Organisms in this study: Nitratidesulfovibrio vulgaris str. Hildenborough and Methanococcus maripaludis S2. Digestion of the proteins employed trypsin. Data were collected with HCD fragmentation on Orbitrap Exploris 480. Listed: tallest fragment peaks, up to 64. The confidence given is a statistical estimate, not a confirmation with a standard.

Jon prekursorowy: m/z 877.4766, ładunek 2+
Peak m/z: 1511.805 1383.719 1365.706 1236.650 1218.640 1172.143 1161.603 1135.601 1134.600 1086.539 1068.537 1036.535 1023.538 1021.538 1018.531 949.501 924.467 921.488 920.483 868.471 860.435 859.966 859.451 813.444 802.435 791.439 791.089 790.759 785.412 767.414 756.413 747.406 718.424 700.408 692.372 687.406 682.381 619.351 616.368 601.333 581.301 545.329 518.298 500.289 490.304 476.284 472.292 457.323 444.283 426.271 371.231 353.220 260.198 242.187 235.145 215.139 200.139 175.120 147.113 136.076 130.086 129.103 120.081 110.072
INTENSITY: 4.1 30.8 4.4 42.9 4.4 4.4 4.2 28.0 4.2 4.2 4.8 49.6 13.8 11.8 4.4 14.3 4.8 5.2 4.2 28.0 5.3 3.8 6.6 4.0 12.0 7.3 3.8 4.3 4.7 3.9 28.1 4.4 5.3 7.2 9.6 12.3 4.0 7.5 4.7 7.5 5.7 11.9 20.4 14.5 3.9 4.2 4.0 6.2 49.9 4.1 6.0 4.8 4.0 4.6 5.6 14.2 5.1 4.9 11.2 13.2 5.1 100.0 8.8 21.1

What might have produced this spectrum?
EIKFTVSFDAATPSIK [confident, 99%]

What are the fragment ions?
  120.081 F immonium
  129.103 y1-H2O
  130.086 y1-NH3
  147.113 y1
  215.139 a2
  242.187 y2-H2O
  260.198 y2
  353.220 b3-H2O
  371.231 b3
  426.271 y4-H2O
  444.283 y4
  490.304 a4
  500.289 b4-H2O
  518.298 b4
  545.329 y5
  601.333 b5-H2O
  616.368 y6
  619.351 b5
  687.406 y7
  700.408 b6-H2O
  747.406 y14-H2O^2+
  756.413 y14^2+
  785.412 y8-NH3
  802.435 y8
  868.471 precursor-H2O^2+
  949.501 y9
  1018.531 y10-H2O
  1036.535 y10
  1135.601 y11
  1218.640 y12-H2O
  1236.650 y12
  1365.706 y13-H2O
  1383.719 y13
  1511.805 y14